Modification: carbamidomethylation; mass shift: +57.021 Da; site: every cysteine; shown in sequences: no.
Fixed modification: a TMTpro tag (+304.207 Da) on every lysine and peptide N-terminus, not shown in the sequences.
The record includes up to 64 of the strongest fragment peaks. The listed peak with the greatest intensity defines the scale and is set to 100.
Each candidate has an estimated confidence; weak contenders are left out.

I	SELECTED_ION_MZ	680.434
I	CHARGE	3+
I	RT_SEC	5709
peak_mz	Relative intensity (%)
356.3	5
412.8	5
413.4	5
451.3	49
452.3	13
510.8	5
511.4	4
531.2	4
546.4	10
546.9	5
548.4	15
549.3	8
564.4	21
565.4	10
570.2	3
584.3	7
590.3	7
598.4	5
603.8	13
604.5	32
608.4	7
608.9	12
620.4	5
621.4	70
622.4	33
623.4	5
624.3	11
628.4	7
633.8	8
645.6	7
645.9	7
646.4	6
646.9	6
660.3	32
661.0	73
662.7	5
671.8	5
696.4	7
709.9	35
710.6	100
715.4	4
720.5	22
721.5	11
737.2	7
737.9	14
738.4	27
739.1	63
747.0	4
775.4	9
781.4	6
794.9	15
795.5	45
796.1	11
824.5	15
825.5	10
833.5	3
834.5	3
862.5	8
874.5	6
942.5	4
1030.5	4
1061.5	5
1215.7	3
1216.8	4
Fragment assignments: 451.3 (y1); 564.4 (y2); 621.4 (y3); 720.5 (y4); 833.5 (y5); 1215.7 (y9); 608.4 (y9(2+)); 598.4 (b3); 356.3 (b4(2+)); 824.5 (b5); 412.8 (b5(2+)); 603.8 (b9(2+)); 660.3 (b10(2+)); 709.9 (b11(2+)); 738.4 (b12(2+)); 794.9 (b13(2+)); 546.4 (b8(2+) or y2-H2O); 452.3 (y1 iso1); 565.4 (y2 iso1); 622.4 (y3 iso1); 825.5 (b5 iso1)
Match: GVHLLPVADLVGLK - almost certain, 99%
PTMs: only the fixed ones
Calculated monoisotopic mass: 2038.2800 Da
Bonds covered: 8 of 13
Source protein: Nucleotidyltransferase (KY5_1665c, A0A291Q5B7)
Species: Streptomyces formicae

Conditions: The sample is from Streptomyces formicae. Recorded for this sample: material: whole-cell biomass; medium: SFM agar; time: 5 days growth. Proteolysis: trypsin. Instrument: Orbitrap Eclipse (fragmentation by CID). Low-resolution MS/MS; allow 0.5 m/z on fragment masses.